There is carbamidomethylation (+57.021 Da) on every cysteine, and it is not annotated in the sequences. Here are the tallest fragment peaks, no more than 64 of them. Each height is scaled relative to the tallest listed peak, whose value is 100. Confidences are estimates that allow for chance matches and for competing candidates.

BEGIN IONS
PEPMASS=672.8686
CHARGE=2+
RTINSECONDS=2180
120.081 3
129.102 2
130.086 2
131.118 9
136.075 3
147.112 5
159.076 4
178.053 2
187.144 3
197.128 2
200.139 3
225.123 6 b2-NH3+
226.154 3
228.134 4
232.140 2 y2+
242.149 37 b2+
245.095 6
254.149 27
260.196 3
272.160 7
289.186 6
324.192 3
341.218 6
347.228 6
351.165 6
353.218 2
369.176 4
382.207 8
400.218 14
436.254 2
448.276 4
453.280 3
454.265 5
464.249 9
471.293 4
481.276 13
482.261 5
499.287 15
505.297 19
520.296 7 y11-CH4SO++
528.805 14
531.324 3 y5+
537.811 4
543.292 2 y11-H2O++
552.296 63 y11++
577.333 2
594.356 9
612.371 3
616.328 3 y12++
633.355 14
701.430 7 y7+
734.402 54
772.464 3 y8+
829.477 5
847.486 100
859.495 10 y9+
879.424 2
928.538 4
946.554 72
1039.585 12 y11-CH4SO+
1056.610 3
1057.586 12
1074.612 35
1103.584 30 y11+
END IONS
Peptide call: LQPM(ox)SAGLSVIGR (confident, 99%)
Modifications: oxidation on M4
Calculated mass: 1343.7231 Da
Intensity explained: 25%
Measured neutral mass: 1343.723 Da
Stretches of unproven order: P3-M4, G7-L8, S9-I11, G12-R13

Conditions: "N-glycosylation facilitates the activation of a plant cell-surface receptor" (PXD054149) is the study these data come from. The sample originates from Arabidopsis thaliana. Sample conditions: material: seedlings, MIK2-HA gel band; genotype: 35S::MIK2-HA overexpression; time: 2 weeks; medium: 1/2 MS plates; extract: anti-HA immunoprecipitation, in-gel trypsin digest. Digest: trypsin. Data were collected with HCD fragmentation on Orbitrap Fusion Lumos.